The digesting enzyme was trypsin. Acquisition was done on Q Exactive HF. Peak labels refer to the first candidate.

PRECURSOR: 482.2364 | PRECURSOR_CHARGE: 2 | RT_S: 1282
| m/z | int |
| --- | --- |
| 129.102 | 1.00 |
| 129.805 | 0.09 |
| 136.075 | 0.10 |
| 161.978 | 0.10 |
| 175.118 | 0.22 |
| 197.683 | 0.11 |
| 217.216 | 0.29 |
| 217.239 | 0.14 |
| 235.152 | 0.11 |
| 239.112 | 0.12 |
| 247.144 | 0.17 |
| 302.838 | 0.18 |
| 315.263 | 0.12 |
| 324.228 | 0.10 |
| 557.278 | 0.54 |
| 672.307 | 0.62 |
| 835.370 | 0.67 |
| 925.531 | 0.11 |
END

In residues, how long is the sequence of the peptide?
It has 8 residues.

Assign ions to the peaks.
y1 +R: 175.12
y5: 557.28
y6 +D: 672.31
y7 +Y: 835.37
int. TH: 239.11
immonium Y: 136.08

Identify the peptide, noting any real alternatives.
KYDSTHGR [99%]

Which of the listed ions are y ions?
y1, y5, y6 and y7.

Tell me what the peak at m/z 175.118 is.
m/z 175.118, ion y1, the last residue (R), charge 1+.

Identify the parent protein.
Glyceraldehyde-3-phosphate dehydrogenase (AnigIFM63604_009208, A0A9W6EET6, Aspergillus niger), residues 47 to 54; it is shared, with other genes numbering 7.

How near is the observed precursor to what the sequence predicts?
Theory gives m/z 482.2358; the error is then +1.3 ppm.